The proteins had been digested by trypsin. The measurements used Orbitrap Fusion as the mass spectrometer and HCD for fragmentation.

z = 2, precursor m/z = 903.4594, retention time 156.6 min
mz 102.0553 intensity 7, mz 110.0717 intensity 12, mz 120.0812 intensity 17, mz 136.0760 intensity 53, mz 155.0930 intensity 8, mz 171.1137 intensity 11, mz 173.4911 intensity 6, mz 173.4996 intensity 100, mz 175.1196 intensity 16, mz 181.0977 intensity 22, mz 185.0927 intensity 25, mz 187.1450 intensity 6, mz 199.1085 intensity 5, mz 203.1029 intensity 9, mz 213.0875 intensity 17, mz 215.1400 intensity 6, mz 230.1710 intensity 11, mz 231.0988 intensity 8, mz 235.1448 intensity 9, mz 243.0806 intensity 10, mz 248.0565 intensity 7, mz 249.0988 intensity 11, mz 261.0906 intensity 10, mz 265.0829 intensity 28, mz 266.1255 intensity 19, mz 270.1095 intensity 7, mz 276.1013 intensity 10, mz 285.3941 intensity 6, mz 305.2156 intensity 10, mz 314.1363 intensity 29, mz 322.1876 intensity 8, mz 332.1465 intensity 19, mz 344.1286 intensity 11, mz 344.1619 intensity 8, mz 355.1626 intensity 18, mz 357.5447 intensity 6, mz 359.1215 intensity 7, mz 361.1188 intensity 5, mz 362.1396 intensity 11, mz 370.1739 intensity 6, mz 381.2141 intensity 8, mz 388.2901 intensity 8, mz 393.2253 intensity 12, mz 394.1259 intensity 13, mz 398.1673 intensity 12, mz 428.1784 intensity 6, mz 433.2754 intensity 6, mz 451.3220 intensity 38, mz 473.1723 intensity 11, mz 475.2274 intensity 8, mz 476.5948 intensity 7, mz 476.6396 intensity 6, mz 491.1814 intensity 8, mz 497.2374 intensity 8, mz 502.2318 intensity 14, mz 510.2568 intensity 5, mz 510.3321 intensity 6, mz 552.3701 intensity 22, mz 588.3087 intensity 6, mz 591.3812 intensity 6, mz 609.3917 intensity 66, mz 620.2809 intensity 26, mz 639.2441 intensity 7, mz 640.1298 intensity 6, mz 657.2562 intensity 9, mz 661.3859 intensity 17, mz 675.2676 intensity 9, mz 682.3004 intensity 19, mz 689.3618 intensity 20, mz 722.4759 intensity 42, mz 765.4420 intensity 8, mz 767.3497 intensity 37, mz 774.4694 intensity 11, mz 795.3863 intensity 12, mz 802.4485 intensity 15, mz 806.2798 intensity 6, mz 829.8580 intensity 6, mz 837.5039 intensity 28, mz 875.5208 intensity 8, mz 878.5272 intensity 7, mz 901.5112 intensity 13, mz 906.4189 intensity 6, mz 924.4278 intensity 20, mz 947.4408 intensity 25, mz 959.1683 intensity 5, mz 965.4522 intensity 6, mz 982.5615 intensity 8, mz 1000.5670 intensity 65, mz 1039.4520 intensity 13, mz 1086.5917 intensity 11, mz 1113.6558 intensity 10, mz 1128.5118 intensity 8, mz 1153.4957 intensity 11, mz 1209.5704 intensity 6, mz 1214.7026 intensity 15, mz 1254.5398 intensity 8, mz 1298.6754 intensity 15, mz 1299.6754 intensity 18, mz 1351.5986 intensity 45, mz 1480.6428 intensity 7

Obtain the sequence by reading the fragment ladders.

The neutral mass is 1804.904 Da for the 2+ precursor at m/z 903.4594.

Reading the y ions from the C-terminus, with water plus a proton (19.018) as the start:
y1 451.3220: +432.3042 = K(+304.21)
y2 552.3701: +101.0481 = T
y3 609.3917: +57.0216 = G
y4 722.4759: +113.0842 = L/I
y5 837.5039: +115.0280 = D
y6 1000.5670: +163.0631 = Y
y7 1113.6558: +113.0888 = L/I
y8 1214.7026: +101.0468 = T
Beyond the last y ion, up to the whole peptide (MH+): 591.21 = a gap, not read here

b series, N-terminal residue first, counted from a proton (1.007):
b2 203.1029: +202.0956 = possibly A + M, or T + T
b3 332.1465: +129.0436 = E

Between the cleavages of b 332.1465 and y 1214.7026, by the precursor mass: 260.07 = possibly E + M

That gives [gap 202.0956]E[gap 260.07]TLYDLGTK(+304.21); these steps do not settle the rest. L is written for L/I.

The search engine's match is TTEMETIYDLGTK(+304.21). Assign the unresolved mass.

202.0956: TT, 202.095 by calculation
260.07: ME, 260.083 by calculation
Calculated mass 1804.909 Da; observed 1804.904 Da.

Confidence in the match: firm, 99%
Peak labels:
imm(E): 102.0553
imm(Y): 136.0760
b2-H2O: 185.0927
b2: 203.1029
whole tag: 305.2156
b3-H2O: 314.1363
b3: 332.1465
int. TEM-H2O: 344.1286
int. TEM: 362.1396
y1: 451.3220
int. METI: 475.2274
int. TEME: 491.1814
y2: 552.3701
y3-H2O: 591.3812
y3: 609.3917
b6-H2O: 675.2676
y4: 722.4759
y5: 837.5039
y6-H2O: 982.5615
y6: 1000.5670
y7: 1113.6558
y8: 1214.7026